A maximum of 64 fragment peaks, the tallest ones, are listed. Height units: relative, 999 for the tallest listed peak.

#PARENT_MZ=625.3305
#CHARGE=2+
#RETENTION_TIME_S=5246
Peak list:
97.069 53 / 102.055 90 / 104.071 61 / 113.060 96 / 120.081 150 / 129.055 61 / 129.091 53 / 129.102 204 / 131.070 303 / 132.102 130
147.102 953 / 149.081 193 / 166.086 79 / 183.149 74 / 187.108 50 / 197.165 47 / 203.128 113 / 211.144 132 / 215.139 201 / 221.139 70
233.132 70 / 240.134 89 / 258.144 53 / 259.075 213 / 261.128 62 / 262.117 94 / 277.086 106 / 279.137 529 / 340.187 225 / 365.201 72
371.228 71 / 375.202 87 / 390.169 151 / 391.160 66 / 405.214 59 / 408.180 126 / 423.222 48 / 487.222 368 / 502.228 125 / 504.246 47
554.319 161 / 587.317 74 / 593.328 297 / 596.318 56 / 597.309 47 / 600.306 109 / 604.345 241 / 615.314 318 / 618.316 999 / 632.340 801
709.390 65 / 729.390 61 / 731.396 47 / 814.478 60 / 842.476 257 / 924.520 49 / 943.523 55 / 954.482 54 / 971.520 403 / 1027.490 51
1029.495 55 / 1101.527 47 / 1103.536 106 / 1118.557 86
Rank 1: KEFNIPLEM(ox)L
Match confidence: 0.99
PTMs: oxidation on M9 | Monoisotopic mass: 1248.6424 Da | Matched intensity: 71% | Bonds covered: 8 of 9 | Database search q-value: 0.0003 | From protein: Phosphatidylinositol 4-kinase alpha (PI4KA, P42356) | Position in protein: 320-329 | Organism: Homo sapiens
Assignments: 618.316 (y5); 632.340 (b5); 279.137 (y2); 971.520 (b8); 487.222 (int PLEM(ox)); 615.314 (b5-NH3); 593.328 (precursor-CH4SO++); 842.476 (b7); 604.345 (a5); 340.187 (int PLE); 259.075 (int EM(ox)-H2O); 215.139 (y2-CH4SO); 554.319 (y5-CH4SO); 390.169 (y3-H2O); 120.081 (imm. F); 211.144 (int IP); 132.102 (y1); 408.180 (y3); 502.228 (b4-NH3); 600.306 (y5-H2O); 277.086 (int EM(ox)); 1103.536 (y9-H2O); 262.117 (int FN); 102.055 (imm. E); 240.134 (b2-H2O); 375.202 (int FNI); 1118.557 (b9); 183.149 (int IP-CO); 365.201 (b6++); 391.160 (int EFN); 261.128 (y2-H2O); 729.390 (b6); 814.478 (a7); 405.214 (b3); 943.523 (a8); 258.144 (b2); 504.246 (int EFNI); 1101.527 (b9-NH3); 731.396 (y6)

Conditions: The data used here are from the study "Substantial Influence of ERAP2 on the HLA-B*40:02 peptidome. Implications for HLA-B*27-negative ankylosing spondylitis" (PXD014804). Sample species: Homo sapiens. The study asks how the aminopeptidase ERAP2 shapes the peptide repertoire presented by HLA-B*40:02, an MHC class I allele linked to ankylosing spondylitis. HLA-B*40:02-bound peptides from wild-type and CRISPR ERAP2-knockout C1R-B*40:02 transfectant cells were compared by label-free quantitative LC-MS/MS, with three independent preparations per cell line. Sample details: strain: HMy2.C1R transfected with HLA-B*40:02; material: B lymphoblastoid cells; extract: HLA class I-bound peptides (W6/32 immunoaffinity, acid elution). Enzyme field: none; sample not digested. Fragmentation was carried out by HCD, with Q Exactive as the instrument.